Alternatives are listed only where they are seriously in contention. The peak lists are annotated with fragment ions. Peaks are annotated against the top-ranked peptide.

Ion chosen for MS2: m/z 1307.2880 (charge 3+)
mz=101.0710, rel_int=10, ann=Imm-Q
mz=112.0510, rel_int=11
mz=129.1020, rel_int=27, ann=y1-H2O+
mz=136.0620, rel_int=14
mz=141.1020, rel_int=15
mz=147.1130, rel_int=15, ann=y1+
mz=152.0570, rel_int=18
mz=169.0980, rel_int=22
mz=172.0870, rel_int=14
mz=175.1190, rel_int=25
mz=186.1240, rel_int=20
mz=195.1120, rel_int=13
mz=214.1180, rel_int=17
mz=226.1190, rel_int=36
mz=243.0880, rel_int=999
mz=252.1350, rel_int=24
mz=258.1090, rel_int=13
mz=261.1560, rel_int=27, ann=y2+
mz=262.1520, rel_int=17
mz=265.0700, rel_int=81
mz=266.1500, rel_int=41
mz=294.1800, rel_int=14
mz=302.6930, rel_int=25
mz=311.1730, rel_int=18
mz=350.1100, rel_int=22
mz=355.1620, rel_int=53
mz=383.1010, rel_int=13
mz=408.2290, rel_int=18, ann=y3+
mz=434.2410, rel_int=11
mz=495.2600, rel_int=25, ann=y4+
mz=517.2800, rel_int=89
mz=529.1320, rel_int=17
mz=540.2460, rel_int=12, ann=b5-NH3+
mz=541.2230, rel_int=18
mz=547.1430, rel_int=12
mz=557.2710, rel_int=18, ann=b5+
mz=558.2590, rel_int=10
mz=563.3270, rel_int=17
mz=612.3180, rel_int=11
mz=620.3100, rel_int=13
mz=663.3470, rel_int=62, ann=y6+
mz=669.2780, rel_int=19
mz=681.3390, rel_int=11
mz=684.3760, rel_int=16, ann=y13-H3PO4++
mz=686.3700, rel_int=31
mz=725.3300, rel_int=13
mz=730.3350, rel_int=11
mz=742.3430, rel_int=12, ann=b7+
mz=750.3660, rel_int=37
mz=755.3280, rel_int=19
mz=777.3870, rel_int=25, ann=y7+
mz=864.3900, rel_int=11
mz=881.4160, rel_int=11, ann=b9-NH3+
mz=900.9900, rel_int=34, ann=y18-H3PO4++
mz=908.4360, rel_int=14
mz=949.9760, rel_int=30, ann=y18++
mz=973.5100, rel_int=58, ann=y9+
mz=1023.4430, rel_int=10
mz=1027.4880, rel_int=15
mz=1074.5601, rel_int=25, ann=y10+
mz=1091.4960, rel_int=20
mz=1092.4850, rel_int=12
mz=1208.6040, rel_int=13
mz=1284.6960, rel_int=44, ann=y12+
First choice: SNQNLNAGVTPAADADQPQEPPAPAT[Phospho]PITPVNPASFNK, probability 0.90
Modifications: phosphorylation on T26
Formula: C166H260N47O61P
Share of listed intensity explained: 19%
Protein: SOM1 protein (NCU05791, V5IKI4)
Measured neutral mass: 3918.842 Da
Residues the ladder does not order: S1-L5, N6-A7, G8-E20, P21-T26, P27-I28, P30-V31, P33-A34

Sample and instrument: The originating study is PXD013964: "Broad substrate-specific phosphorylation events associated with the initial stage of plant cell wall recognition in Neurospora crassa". Sample source (organism): Neurospora crassa. Sample conditions: strain: FGSC 2489; genotype: wild type; medium: Vogel's salts, pre-grown on 2% sucrose; treatment: cellobiose; dose: 0.5%; time: 2 minute; extract: IMAC phosphopeptide enrichment. Cleavage enzyme: trypsin. Acquisition instrument: Q Exactive.